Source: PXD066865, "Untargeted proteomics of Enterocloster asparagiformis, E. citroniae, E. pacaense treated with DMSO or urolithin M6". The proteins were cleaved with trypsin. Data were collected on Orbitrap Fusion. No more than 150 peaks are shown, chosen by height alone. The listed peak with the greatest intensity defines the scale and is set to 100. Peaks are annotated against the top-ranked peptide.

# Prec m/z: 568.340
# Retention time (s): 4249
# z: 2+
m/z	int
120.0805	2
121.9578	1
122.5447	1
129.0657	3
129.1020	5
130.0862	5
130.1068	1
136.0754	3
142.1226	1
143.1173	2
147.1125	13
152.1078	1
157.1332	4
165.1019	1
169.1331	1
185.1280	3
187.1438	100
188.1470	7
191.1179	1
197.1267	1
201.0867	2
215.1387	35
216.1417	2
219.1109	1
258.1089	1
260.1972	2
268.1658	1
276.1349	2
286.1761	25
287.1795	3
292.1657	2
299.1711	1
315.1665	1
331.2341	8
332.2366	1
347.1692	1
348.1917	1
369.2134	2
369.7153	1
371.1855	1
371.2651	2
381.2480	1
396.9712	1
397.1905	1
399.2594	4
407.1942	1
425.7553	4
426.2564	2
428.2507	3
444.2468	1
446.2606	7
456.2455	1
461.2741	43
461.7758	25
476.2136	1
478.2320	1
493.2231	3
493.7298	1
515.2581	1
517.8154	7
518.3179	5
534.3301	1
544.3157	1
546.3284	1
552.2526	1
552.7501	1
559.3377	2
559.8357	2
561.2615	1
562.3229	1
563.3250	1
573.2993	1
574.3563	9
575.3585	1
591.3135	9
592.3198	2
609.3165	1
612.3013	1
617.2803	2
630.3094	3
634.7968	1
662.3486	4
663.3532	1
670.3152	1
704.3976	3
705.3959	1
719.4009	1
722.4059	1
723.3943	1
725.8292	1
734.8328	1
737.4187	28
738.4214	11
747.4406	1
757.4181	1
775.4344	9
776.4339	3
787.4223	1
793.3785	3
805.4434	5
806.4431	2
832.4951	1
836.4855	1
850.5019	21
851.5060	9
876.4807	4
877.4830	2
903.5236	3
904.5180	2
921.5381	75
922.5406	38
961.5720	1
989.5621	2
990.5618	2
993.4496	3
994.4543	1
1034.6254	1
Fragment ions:
* 187.1438 = a2
* 921.5381 = y8
* 461.2741 = y8 2+
* 922.5406 = y8 13C
* 215.1387 = b2
* 737.4187 = y6
* 286.1761 = b3
* 461.7758 = y8 2+ 13C
* 850.5019 = y7
* 147.1125 = y1
* 738.4214 = y6 13C
* 574.3563 = y5
* 851.5060 = y7 13C
* 331.2341 = y3
* 446.2606 = y4
* 517.8154 = y9 2+
* 188.1470 = a2 13C
* 129.1020 = y1-H2O
* 805.4434 = b7
* 518.3179 = y9 2+ 13C
* 130.0862 = y1-NH3
* 425.7553 = y7 2+
* 876.4807 = b8
* 399.2594 = b4
* 157.1332 = internal IA-CO
* 185.1280 = internal IA
* 136.0754 = imm(Y)
* 903.5236 = y8-H2O
* 428.2507 = y4-H2O
* 287.1795 = b3 13C
* 216.1417 = b2 13C
* 989.5621 = b9
* 426.2564 = y7 2+ 13C
* 559.8357 = parent-H2O 2+ 13C
* 292.1657 = internal YK
* 806.4431 = b7 13C
* 559.3377 = parent-H2O 2+
* 371.2651 = a4
* 877.4830 = b8 13C
* 990.5618 = b9 13C
* 369.2134 = y6 2+
* 260.1972 = y2
* 575.3585 = y5 13C
* 332.2366 = y3 13C
* 348.1917 = internal ALY
* 562.3229 = b5
* 197.1267 = b2-H2O
* 719.4009 = y6-H2O
* 534.3301 = a5
* 1034.6254 = y9
* 268.1658 = b3-H2O
* 381.2480 = b4-H2O
* 961.5720 = a9
* 478.2320 = internal YKDA
* 407.1942 = internal YKD
* 369.7153 = y6 2+ 13C
* 563.3250 = b5 13C
* 832.4951 = y7-H2O
* 315.1665 = internal KDA
* 544.3157 = b5-H2O
* 130.1068 = y1-H2O 13C
Putative peptide: TIALYKDALK
Certainty: 99%
Modifications: none
Calculated mass: 1134.6649 Da
Backbone bonds with an ion: 9 of 9